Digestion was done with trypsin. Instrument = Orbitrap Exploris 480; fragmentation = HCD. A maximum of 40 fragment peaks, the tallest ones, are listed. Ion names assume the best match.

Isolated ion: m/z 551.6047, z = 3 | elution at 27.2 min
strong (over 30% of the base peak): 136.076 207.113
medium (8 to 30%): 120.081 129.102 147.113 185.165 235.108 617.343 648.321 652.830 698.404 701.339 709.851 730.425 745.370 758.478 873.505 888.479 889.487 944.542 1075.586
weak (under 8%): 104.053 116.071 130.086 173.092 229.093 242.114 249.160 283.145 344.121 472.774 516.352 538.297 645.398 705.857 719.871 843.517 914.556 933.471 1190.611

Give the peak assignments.
136.076 → imm. Y
207.113 → a2
129.102 → y1-H2O
944.542 → y8
745.370 → y13++
709.851 → y12++
873.505 → y7
147.113 → y1
235.108 → b2
701.339 → y12-NH3++
652.830 → y11++
758.478 → y6
1075.586 → y9
344.121 → internal NND
645.398 → y5
538.297 → y9++
516.352 → y4
229.093 → internal NN
130.086 → y1-NH3
104.053 → imm. M
1190.611 → y10
472.774 → y8++

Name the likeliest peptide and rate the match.
YANNDMADLEKQLK
Reliability: secure, 99%

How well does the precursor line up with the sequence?
From the calculated m/z, 551.6031, an error of +2.8 ppm follows.

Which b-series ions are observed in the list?
b2.

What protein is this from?
2-amino-3-ketobutyrate coenzyme A ligase (kbl, F0RGP3, Cellulophaga lytica), residues 153 to 166.